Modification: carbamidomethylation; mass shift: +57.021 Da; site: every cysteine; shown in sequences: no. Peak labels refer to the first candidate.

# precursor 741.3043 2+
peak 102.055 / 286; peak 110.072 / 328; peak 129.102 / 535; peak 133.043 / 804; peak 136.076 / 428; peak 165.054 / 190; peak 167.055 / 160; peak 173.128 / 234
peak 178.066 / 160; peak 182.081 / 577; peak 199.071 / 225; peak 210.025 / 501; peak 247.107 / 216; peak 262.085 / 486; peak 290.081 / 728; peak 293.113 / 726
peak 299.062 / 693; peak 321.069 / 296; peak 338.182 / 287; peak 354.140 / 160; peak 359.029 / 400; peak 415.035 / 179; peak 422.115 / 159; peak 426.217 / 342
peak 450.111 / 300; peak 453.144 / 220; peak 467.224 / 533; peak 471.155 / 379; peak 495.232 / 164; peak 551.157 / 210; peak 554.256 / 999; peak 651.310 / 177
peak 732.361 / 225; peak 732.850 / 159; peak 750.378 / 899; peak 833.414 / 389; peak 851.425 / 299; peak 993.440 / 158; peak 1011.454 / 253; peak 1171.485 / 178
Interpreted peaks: 182.081 = y1; 471.155 = y3; 338.182 = b3; 467.224 = b4; 554.256 = b5; 651.310 = b6; 750.378 = b7; 851.425 = b8; 426.217 = b8++; 1011.454 = b9; 1171.485 = b10; 293.113 = y2-H2O; 453.144 = y3-H2O; 732.361 = b7-H2O; 833.414 = b8-H2O; 993.440 = b9-H2O; 173.128 = a2; 262.085 = int TC; 290.081 = int CE; 321.069 = int CC; 354.140 = int HES; 422.115 = int TCC; 450.111 = int CCE; 551.157 = int TCCE; 102.055 = imm. E; 110.072 = imm. H; 133.043 = imm. C(cam); 136.076 = imm. Y
Assignment: SIHESPVTCCEY
P(correct): 99%
Modified residues: only the fixed ones
Precursor error: -1.5 ppm
Intensity explained: 76%
Cleavages seen: 9 of 11
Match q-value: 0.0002
Protein's organism: Homo sapiens
Precursor neutral mass: 1480.594 Da
Order taken from the database: S1-H3

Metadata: The origin of the sample is Homo sapiens. Proteolysis: chymotrypsin. Instrument: Q Exactive Plus; fragmentation: HCD.